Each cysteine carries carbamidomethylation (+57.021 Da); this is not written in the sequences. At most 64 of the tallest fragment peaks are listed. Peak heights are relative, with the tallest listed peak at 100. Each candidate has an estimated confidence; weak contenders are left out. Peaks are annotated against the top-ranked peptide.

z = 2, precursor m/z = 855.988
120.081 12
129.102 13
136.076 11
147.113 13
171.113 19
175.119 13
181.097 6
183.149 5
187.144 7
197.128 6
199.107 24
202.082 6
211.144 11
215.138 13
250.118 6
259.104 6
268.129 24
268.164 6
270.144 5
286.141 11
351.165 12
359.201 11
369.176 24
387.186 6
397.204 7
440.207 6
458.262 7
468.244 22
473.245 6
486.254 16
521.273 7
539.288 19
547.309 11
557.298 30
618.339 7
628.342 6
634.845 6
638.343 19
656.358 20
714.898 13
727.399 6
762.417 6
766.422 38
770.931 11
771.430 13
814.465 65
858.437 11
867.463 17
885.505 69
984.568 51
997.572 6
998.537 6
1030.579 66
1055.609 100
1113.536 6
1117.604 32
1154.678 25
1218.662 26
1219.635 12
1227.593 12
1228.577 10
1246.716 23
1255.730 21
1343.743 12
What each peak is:
1055.609,y11
885.505,y9
814.465,y8
984.568,y10
557.298,b6
1154.678,y12
268.129,PTS-18 internal
199.107,PT internal
1255.730,y13
656.358,b7
638.343,b7-18
171.113,b2
539.288,b6-18
486.254,PTSTV internal
129.102,y1-18
771.430,y16(2+) 13C
147.113,y1
286.141,PTS internal
547.309,y5
770.931,y16(2+)
618.339,y6
268.164,b3
181.097,PT-18 internal
197.128,PV internal
387.186,PTST internal
762.417,y16-17(2+)
727.399,b8
270.144,APT internal
Possible identities:
1) VAPTSTVAVAPVASALEK (0.99)
Theoretical neutral mass: 1709.9564 Da; Intensity explained: 56%; Bond coverage: 11 of 17; Source protein: Myc-associated zinc finger protein (MAZ, P56270); Residues: 165-182; Organism: Homo sapiens

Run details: Species sampled: Homo sapiens. Experimental condition: material: peripheral blood mononuclear cell nuclear extract; treatment: none (nuclear proteome); extract: nuclear extract, FASP digest; method: label-free, UPS2 spike-in. Fragmentation type: HCD.